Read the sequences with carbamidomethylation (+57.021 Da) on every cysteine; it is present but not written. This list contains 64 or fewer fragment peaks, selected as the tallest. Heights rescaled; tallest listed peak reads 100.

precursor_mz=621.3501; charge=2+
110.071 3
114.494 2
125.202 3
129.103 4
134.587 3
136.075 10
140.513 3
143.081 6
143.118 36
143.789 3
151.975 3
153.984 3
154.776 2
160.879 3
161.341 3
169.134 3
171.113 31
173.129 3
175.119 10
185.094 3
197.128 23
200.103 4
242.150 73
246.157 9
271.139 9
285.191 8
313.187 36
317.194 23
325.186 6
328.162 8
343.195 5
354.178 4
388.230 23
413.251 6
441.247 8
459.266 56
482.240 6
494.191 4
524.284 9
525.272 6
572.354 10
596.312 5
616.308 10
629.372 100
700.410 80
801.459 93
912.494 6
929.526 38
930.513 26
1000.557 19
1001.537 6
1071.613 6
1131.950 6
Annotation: y_1 (175.12), y_2 (246.16), y_3 (317.19), y_4 (388.23), y_5 (459.27), y_6 (572.35), y_7 (629.37), y_8 (700.41), y_9 (801.46), y_10 (929.53), y_11 (1000.56), b_2 (171.11), b_3 (242.15), b_4 (313.19), b_5 (441.25), y_10-NH3 (912.49), b_6-H2O (524.28), b_6-NH3 (525.27), a_2 (143.12), a_4 (285.19), a_5 (413.25), int. AA (143.08), int. AQ (200.10), int. AAQ (271.14)
Best candidate: GIAAQTAGIAAAAR
Confidence: confident, 99%
Modified residues: none | Chemical formula: C52H92N18O17 | Backbone bonds with an ion: 12 of 13 | Protein match: Small ribosomal subunit protein uS11m (MRPS11, P82912) | Protein's organism: Homo sapiens | Order taken from the database: G1-I2

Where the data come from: Sample source (organism): Homo sapiens. Ions fragmented via HCD.